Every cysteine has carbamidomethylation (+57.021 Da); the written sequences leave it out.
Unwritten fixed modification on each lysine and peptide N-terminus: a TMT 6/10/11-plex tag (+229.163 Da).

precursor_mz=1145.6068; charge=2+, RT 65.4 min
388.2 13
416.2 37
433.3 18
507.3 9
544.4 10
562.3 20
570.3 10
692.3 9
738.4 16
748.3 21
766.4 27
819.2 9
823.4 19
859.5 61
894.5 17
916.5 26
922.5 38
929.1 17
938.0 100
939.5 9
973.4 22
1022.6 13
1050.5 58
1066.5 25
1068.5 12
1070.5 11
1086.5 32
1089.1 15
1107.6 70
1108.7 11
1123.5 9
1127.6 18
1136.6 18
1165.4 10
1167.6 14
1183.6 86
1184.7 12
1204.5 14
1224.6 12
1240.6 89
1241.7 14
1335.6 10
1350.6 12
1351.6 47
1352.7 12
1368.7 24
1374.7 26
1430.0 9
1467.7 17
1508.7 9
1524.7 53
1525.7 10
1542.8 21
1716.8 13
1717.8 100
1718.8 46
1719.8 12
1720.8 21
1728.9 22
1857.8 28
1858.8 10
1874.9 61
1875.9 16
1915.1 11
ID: GEPGPVGVQGPP(ox)GPAGEEGK
Assignment confidence: strong
Formula: C94[13C]8H162N24[15N]2O33
Error: -0.7 ppm
Protein match: Collagen alpha-1(I) chain (COL1A1, P02452)
Organism: Homo sapiens
Measured neutral mass: 2289.199 Da
Fragment annotation:
* 388.2 = a2
* 416.2 = b2
* 433.3 = y2
* 544.4 = y3-H2O
* 562.3 = y3
* 570.3 = b4
* 738.4 = a6
* 748.3 = y5 or b6-H2O
* 766.4 = b6
* 823.4 = b7
* 894.5 = a8
* 916.5 = y7
* 922.5 = b8
* 929.1 = y18-H2O^2
* 938.0 = y18^2
* 973.4 = y8
* 1022.6 = a9
* 1050.5 = b9
* 1068.5 = y9-H2O
* 1086.5 = y9
* 1107.6 = b10
* 1108.7 = b10 iso1
* 1136.6 = parent-H2O^2
* 1183.6 = y10
* 1184.7 = y10 iso1
* 1204.5 = b11
* 1240.6 = y11
* 1241.7 = y11 iso1
* 1350.6 = y12-H2O
* 1351.6 = y12-NH3
* 1352.7 = y12-NH3 iso1
* 1368.7 = y12
* 1374.7 = b13
* 1467.7 = y13
* 1524.7 = y14
* 1525.7 = y14 iso1
* 1542.8 = b15
* 1720.8 = y16
* 1728.9 = b17
* 1857.8 = b18
* 1858.8 = b18 iso1
* 1874.9 = y18
* 1875.9 = y18 iso1

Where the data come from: Organism of origin: Homo sapiens. Proteolysis: trypsin. Fragmentation by CID; spectra measured on Orbitrap Fusion. Expect fragment mass errors of up to 0.5 m/z.